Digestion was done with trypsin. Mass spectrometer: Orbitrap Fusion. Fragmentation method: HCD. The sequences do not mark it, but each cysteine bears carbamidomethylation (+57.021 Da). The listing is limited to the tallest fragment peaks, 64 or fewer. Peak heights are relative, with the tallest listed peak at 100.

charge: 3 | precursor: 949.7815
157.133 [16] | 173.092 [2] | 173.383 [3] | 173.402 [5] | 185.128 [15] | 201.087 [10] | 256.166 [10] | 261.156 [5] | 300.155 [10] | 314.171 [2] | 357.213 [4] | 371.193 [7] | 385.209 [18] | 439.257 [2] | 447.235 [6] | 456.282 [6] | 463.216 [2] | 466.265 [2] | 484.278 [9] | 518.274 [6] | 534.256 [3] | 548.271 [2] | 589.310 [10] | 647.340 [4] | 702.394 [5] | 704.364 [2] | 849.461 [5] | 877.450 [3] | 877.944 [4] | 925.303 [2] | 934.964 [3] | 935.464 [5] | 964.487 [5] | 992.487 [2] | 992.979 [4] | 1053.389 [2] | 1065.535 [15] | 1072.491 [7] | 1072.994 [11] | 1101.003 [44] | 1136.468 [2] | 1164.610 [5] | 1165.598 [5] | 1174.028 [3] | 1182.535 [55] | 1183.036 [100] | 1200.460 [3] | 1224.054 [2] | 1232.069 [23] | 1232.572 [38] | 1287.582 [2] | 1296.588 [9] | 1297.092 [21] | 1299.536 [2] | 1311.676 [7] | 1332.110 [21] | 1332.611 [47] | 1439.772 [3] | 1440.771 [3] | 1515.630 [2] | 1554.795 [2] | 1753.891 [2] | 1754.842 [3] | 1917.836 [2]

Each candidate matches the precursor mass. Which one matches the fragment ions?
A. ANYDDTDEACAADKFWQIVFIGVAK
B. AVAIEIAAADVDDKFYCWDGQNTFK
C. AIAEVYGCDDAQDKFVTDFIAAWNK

C, AIAEVYGCDDAQDKFVTDFIAAWNK. Per candidate, the matched b and y ions number 0 for A, 2 for B and 27 for C.

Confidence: high, 99%
Peak annotations: 261.156 y2, 447.235 y3, 518.274 y4, 589.310 y5, 702.394 y6, 849.461 y7, 964.487 y8, 1065.535 y9, 1164.610 y10, 1311.676 y11, 1439.772 y12, 1554.795 y13, 1753.891 y15, 877.450 y15^2+, 934.964 y16^2+, 1072.491 y18^2+, 1101.003 y19^2+, 1182.535 y20^2+, 1232.069 y21^2+, 1296.588 y22^2+, 1332.110 y23^2+, 185.128 b2, 256.166 b3, 385.209 b4, 484.278 b5, 647.340 b6, 704.364 b7, 1174.028 y20-17^2+, 1287.582 y22-18^2+, 466.265 b5-18, 157.133 a2, 357.213 a4, 456.282 a5, 173.092 internal AE-28, 201.087 internal AE, 300.155 internal AEV, 314.171 internal IAE, 463.216 internal AEVY, 877.944 y15^2+ isotope, 935.464 y16^2+ isotope, 1072.994 y18^2+ isotope, 1183.036 y20^2+ isotope, 1232.572 y21^2+ isotope, 1297.092 y22^2+ isotope, 1332.611 y23^2+ isotope, 1440.771 y12 isotope